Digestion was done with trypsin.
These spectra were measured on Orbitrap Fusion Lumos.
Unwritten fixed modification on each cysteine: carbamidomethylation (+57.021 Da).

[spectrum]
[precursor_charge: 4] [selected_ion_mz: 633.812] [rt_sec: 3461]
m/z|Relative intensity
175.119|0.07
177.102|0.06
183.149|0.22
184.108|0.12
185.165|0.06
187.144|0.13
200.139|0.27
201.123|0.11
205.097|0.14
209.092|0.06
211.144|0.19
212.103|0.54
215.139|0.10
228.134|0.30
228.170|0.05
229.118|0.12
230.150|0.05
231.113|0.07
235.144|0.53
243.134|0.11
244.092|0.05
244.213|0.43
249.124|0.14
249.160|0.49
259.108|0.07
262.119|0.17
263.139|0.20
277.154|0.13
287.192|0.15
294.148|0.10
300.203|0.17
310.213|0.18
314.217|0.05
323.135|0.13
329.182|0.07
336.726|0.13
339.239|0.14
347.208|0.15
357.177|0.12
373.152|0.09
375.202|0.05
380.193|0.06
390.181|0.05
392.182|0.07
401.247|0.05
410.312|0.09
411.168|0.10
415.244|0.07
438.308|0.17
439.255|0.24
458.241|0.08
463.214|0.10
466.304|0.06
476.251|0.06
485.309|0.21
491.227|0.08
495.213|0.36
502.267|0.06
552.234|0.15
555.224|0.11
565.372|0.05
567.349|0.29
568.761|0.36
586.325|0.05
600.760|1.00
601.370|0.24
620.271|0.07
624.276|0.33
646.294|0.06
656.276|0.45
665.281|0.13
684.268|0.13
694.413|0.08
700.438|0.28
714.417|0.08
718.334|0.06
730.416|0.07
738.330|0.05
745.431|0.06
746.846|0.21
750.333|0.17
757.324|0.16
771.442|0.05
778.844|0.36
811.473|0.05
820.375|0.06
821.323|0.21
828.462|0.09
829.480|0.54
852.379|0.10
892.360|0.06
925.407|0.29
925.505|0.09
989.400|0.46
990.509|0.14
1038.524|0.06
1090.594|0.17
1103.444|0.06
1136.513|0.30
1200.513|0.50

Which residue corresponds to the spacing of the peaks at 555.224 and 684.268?
The peaks are 129.044 apart, matching glutamate (E) with residue mass 129.043.

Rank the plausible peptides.
1. YVKPIVEFGGIEPNPAHETCM[Oxidation]K	confident, 99%

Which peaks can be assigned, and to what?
[(228.13, "GGI internal"), (230.15, "y2-CH4SO"), (235.14, "a2"), (262.12, "FGG internal"), (263.14, "b2"), (294.15, "y2"), (310.21, "PIV internal"), (339.24, "KPI internal"), (357.18, "GGIE internal"), (375.20, "FGGI internal"), (380.19, "PNPA internal"), (390.18, "y3-CH4SO"), (411.17, "y6^2"), (415.24, "b7^2"), (438.31, "VKPI internal"), (439.26, "PIVE internal"), (463.21, "y8-CH4SO^2"), (491.23, "y4-CH4SO"), (495.21, "y8^2"), (552.23, "y9^2"), (555.22, "y4"), (568.76, "y10-CH4SO^2"), (586.33, "PIVEF internal"), (600.76, "y10^2"), (601.37, "b5"), (620.27, "y5-CH4SO"), (646.29, "PNPAHE internal"), (656.28, "y11-H2O^2"), (665.28, "y11^2"), (684.27, "y5"), (700.44, "b6"), (718.33, "y13-CH4SO^2"), (746.85, "y14-CH4SO^2"), (750.33, "y13^2"), (757.32, "y6-CH4SO"), (778.84, "y14^2"), (811.47, "b7-H2O"), (820.38, "y15-CH4SO^2"), (821.32, "y6"), (829.48, "b7"), (852.38, "y15^2"), (892.36, "y7"), (1090.59, "b10"), (1136.51, "y10-CH4SO"), (1200.51, "y10")]